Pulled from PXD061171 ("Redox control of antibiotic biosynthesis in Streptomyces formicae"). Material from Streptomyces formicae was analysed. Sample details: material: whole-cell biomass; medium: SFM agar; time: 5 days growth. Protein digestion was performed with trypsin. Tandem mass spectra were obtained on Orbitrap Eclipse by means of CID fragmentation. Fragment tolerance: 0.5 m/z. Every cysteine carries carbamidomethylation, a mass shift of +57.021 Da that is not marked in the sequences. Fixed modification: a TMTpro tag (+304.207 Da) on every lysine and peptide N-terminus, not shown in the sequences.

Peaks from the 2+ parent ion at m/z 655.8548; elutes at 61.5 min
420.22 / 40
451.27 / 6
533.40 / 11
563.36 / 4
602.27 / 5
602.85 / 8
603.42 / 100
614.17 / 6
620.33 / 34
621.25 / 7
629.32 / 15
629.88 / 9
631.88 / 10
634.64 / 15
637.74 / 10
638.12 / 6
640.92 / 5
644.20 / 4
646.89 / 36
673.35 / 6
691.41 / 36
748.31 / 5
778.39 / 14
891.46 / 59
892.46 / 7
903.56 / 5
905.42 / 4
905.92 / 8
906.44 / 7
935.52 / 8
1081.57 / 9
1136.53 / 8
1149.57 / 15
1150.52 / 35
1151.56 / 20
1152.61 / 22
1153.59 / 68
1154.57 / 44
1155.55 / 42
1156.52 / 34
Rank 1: DLSAPFGGSR - firm, 99%
Modified residues: only the fixed ones
Molecular formula: C51[13C]7H92N14[15N]2O18
Mass error: -0.0 ppm
Explained intensity: 32%
From protein: 5-carboxymethyl-2-hydroxymuconate semialdehyde dehydrogenase (KY5_2590c, A0A291Q7U1)
Matched peaks: y8+ 778.39, y9+ 891.46, b1+ 420.22, b2+ 533.40, b6+ 935.52, b9+ 1136.53, y6+ or b3+ 620.33, y7+ or b4+ 691.41, precursor-H2O++ 646.89, y9+ 13C 892.46